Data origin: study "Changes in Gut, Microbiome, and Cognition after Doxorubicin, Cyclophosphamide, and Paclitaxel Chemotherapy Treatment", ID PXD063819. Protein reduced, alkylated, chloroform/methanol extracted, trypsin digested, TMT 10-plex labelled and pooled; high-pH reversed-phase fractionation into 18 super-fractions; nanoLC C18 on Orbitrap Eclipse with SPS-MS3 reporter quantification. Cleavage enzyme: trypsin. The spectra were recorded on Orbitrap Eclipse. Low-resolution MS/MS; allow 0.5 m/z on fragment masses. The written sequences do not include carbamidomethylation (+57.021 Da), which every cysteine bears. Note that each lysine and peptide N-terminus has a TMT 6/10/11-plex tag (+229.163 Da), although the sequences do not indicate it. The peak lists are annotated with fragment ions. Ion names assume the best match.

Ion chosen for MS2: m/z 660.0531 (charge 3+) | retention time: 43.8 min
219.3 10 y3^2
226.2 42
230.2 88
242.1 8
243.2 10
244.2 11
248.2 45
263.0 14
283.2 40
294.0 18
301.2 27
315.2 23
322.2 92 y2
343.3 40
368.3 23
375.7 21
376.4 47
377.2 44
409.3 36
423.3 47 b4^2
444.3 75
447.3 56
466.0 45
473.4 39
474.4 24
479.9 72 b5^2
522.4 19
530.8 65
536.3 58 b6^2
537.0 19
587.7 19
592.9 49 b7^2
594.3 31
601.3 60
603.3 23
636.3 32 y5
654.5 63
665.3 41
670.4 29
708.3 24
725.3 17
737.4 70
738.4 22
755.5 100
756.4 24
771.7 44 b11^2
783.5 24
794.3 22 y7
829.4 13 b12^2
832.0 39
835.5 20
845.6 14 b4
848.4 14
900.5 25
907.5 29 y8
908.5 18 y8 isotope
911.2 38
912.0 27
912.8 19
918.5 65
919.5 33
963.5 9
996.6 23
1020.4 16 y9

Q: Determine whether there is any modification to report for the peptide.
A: No, none to report.

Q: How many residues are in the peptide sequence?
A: Length: 14 residues.

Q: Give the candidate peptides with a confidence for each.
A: KGSNLLLSAAQDFR
Chance of being right: 90%